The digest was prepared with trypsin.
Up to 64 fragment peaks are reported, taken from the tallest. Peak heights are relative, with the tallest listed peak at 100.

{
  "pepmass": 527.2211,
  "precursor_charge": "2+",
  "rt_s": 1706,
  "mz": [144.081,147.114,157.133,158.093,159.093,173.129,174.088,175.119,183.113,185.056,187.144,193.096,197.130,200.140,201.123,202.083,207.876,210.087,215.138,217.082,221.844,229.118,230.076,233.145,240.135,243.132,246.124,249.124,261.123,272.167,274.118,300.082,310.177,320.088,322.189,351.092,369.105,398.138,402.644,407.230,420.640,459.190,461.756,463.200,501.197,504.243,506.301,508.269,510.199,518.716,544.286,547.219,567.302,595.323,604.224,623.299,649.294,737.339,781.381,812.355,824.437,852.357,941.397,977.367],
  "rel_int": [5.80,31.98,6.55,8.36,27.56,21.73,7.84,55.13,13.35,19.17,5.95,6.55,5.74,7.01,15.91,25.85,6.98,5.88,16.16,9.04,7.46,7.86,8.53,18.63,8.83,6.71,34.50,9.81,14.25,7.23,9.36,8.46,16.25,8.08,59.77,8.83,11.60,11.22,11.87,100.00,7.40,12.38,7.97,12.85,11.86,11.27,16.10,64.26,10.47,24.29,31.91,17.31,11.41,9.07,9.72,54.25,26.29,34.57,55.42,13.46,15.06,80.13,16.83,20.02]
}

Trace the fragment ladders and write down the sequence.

The 2+ precursor at m/z 527.2211 corresponds to a neutral mass of 1052.428 Da.

y ladder (C-terminus first), start = water + proton (19.018):
y1 175.119: +156.101 = R
y2 322.189: +147.070 = F
y3 508.269: +186.080 = W
y4 623.299: +115.030 = D
y5 737.339: +114.040 = N
y6 852.357: +115.018 = D
Delta mass, final y ion to intact peptide (MH+): 201.08 = a gap that could be N + S

These singly charged ions give only part of the sequence: [gap 201.08]DNDWFR.

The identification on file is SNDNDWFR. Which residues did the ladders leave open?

SN weighs 201.075, for the gap of 201.08.
Total: 1052.431 Da calculated, 1052.428 Da from the precursor.

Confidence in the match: 99%
Matched peaks: y1-NH3 = 158.093, imm(W) = 159.093, a2 = 174.088, y1 = 175.119, b2-NH3 = 185.056, b2 = 202.083, b3-NH3 = 300.082, y2 = 322.189, y3 = 508.269, precursor-NH3++ = 518.716, y4 = 623.299, y5 = 737.339, y6 = 852.357